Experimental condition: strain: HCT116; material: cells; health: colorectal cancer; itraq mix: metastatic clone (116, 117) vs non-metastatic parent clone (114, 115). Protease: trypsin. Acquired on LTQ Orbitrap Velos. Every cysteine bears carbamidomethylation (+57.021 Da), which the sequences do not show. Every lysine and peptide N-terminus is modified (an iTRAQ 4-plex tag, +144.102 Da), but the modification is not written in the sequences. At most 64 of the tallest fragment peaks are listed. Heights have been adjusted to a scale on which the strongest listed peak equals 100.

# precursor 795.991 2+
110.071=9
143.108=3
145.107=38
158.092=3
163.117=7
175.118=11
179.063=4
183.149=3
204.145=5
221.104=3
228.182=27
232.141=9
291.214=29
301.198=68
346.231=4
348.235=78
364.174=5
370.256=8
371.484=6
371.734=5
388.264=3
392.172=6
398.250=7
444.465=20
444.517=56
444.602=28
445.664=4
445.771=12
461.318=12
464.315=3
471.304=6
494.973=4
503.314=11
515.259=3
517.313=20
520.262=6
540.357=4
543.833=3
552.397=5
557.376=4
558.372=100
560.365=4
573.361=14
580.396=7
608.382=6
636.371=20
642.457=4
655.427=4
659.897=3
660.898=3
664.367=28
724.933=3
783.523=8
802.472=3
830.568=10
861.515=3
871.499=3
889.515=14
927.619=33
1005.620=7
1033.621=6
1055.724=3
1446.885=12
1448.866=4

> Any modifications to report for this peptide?
No modifications to list.

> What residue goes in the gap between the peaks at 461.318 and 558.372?
Between the peaks lies a gap of 97.054, matching proline (P), for which the residue mass is 97.053.

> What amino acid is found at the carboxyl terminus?
Lysine (K).

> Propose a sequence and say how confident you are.
- SCKPKPIGK	90%

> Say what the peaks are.
558.372 is y4, 348.235 is y2, 927.619 is y6, 291.214 is y1, 664.367 is b3, 636.371 is a3, 517.313 is b5++, 461.318 is y3, 830.568 is y5, 232.141 is b1, 370.256 is KP internal, 580.396 is PKPI internal, 1005.620 is a5, 1033.621 is b5, 392.172 is b2, 204.145 is a1, 364.174 is a2, 642.457 is KPK internal, 464.315 is y6++